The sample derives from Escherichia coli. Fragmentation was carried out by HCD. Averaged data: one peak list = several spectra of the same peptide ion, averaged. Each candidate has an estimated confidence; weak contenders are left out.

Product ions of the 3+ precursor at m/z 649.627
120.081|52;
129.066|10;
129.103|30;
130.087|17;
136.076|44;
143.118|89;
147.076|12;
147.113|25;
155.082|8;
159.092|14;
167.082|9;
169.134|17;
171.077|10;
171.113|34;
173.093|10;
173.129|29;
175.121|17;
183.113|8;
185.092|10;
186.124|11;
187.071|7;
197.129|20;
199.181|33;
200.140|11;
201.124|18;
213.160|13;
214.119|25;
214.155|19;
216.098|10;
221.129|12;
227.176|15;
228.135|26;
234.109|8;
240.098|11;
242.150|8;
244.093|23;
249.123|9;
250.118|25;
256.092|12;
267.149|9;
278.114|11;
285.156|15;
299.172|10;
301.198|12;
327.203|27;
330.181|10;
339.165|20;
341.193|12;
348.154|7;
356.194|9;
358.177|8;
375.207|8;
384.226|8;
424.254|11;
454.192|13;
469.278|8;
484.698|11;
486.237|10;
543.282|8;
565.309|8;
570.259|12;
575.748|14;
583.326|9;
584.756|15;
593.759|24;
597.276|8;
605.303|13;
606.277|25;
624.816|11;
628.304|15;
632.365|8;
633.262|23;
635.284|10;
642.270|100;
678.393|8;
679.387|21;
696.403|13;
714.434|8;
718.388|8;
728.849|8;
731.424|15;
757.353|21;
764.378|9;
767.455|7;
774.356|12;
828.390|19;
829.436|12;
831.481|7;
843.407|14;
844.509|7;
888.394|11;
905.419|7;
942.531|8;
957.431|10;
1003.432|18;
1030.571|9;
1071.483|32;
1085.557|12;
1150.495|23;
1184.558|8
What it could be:
#1 GINYTTFFDNGFNDHGK: very strong
PTMs: none; Formula: C88H119N23O28; Explained intensity: 27%; Stretches of unproven order: G1-I2, Y4-F7, G11-F12, N13-D14, H15-G16
Assignments: 120.081 (immonium F); 129.103 (y1-H2O); 130.087 (y1-NH3); 136.076 (immonium Y); 143.118 (a2); 147.113 (y1); 171.113 (b2); 186.124 (y2-H2O); 267.149 (b3-H2O); 285.156 (b3); 341.193 (y3); 570.259 (y5); 575.748 (y10(2+)); 774.356 (y7); 888.394 (y8); 1003.432 (y9); 1150.495 (y10)